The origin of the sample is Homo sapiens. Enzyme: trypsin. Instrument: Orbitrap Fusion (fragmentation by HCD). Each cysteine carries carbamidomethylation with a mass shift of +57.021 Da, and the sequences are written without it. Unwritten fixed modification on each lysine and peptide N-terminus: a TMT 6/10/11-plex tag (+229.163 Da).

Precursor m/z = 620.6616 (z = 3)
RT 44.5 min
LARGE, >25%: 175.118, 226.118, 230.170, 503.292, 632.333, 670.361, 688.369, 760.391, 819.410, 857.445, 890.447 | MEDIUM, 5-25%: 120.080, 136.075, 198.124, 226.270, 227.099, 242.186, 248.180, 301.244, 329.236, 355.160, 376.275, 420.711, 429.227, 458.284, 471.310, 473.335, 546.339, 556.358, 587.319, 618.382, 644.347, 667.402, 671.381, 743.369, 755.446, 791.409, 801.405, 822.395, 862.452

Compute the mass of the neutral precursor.
The neutral mass is 1858.963 Da, from (m/z − 1.00728) × 3.

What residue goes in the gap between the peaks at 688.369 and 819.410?
A difference of 131.041 is observed; it matches methionine (M), residue mass 131.040.

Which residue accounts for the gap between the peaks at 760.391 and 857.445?
Observed difference: 97.054. Matching residue: proline (P). Residue mass: 97.053.

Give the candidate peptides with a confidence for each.
- VEETMALPQEGSLAR - 99%

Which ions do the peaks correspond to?
175.118 = y1, 198.124 = internal PQ-CO, 226.118 = internal PQ, 230.170 = cleaved tag, 301.244 = a1, 329.236 = b1, 355.160 = internal PQE, 420.711 = y8-NH3 2+, 429.227 = y8 2+, 458.284 = b2, 503.292 = y5, 587.319 = b3, 632.333 = y6, 670.361 = b4-H2O, 688.369 = b4, 743.369 = y7-NH3, 760.391 = y7, 791.409 = a5, 801.405 = b5-H2O, 819.410 = b5, 857.445 = y8, 862.452 = a6, 890.447 = b6

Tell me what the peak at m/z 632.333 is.
m/z 632.333 = y6; the last 6 residues (EGSLAR), charge 1+.